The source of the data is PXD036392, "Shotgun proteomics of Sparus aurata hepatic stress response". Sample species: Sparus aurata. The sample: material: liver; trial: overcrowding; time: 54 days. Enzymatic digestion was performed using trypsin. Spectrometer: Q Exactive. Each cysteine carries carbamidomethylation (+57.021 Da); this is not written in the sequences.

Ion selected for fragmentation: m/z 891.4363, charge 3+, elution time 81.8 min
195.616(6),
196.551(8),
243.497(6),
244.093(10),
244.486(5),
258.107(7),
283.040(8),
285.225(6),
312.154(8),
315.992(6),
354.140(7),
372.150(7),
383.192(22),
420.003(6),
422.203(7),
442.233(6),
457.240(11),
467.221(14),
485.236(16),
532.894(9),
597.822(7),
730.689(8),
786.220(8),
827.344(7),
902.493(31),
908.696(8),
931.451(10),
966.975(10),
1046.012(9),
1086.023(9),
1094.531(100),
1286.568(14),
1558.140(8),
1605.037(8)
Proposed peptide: GGEAGLPSAAGGFGGRSPEDTSPIETVR
Confidence in the match: 90%
Explained intensity: 58%; From protein: Alpha-2-macroglobulin-like (LOC115574604, A0A671U9S6); Protein's organism: Sparus aurata
Peak labels: b3 244.093; internal GEA 258.107; b5-H2O 354.140; b5 372.150; a6 457.240; b6-H2O 467.221; b6 485.236; y8 902.493; y18++ 931.451; y19++ 966.975; y21++ 1046.012; y22-NH3++ 1086.023; y22++ 1094.531